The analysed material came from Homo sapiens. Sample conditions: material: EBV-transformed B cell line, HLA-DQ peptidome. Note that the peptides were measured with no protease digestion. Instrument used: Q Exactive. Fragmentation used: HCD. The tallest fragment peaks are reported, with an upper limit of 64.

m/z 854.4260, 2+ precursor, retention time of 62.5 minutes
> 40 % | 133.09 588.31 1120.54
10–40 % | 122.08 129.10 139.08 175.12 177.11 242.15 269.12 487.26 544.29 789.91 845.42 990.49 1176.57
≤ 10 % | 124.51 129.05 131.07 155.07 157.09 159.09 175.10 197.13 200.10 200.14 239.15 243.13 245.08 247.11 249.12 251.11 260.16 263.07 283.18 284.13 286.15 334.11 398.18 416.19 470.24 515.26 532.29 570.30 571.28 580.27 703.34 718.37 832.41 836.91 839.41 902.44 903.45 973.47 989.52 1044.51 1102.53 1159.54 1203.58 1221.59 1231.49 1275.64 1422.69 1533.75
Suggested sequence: ERFVWSSLDTPSQR
Confidence in the match: confident
Also possible: none found
Molecular formula: C75H114N22O24
Theoretical neutral mass: 1706.8376 Da
Precursor error: -0.1 ppm
Intensity explained: 60%
Backbone bonds with an ion: 10 of 13
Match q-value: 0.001
Protein match: Lymphocyte activation gene 3 protein (LAG3, P18627)
Position in protein: 378-391
Labelled peaks: 159.09 imm. W | 175.12 y1+ | 269.12 b2-NH3+ | 286.15 b2+ | 416.19 b3-NH3+ | 470.24 y4-NH3+ | 487.26 y4+ | 515.26 b4-NH3+ | 532.29 b4+ | 570.30 y5-H2O+ | 571.28 y5-NH3+ | 580.27 y10-NH3++ | 588.31 y5+ | 703.34 y6+ | 718.37 b5+ | 789.91 y13++ | 845.42 p-H2O++ | 903.45 y8+ | 990.49 y9+ | 1102.53 b9-H2O+ | 1120.54 b9+ | 1159.54 y10-NH3+ | 1176.57 y10+ | 1203.58 b10-H2O+ | 1221.59 b10+ | 1275.64 y11+ | 1422.69 y12+ | 1533.75 b13+